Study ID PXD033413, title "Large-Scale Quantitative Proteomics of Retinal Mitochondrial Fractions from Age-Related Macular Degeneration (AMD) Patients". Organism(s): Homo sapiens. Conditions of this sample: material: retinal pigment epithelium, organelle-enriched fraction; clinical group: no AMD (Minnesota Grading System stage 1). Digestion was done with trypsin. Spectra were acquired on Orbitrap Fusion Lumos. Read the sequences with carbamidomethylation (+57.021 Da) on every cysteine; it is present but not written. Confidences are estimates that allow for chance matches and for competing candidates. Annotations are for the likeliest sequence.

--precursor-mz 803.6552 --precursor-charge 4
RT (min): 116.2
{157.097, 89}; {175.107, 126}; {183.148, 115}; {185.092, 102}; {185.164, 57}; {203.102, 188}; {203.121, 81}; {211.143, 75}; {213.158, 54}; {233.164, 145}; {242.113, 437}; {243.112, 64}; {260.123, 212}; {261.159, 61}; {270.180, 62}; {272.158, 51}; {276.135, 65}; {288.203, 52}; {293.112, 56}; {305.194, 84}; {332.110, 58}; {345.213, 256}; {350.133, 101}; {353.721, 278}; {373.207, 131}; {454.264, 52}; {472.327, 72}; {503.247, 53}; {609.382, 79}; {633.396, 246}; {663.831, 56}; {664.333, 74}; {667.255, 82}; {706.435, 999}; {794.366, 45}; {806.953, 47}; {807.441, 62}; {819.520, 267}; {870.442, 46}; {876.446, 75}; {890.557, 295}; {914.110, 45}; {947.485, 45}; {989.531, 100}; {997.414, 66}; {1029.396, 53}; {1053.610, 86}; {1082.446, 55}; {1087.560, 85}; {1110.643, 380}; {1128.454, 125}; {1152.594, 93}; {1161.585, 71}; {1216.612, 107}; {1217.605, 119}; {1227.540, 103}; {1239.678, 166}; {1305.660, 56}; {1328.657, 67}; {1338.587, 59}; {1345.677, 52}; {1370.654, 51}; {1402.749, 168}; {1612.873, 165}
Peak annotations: 157.097: int. GV; 175.107: a2; 183.148: int. PI-CO; 185.092: b2-H2O; 185.164: int. IV-CO; 203.102: b2; 211.143: int. PI; 213.158: int. IV; 242.113: b3-H2O; 260.123: b3; 270.180: int. GIV; 272.158: int. TGI; 288.203: y2; 293.112: int. YE; 305.194: y5++; 345.213: y6-NH3++; 350.133: int. YEG; 353.721: y6++; 373.207: b4; 454.264: b5-H2O; 472.327: y4; 503.247: int. PIYE; 609.382: y5; 706.435: y6; 806.953: y14++; 819.520: y7; 870.442: y24+++; 890.557: y8; 914.110: b26+++; 989.531: y17++; 1053.610: y9; 1110.643: y10; 1239.678: y11; 1370.654: b26++; 1402.749: y12; 1612.873: y14
Proposed sequence: TTGIVMDSGDGVTHT(fo)VPIYEGYALPHAILR
Confidence: 0.60
Other candidates: TTGIVMDS(fo)GDGVTHTVPIYEGYALPHAILR (confidence 0.15); TTGIVMDSGDGVT(fo)HTVPIYEGYALPHAILR (confidence 0.05)
Too few site-determining ions to place the modification firmly.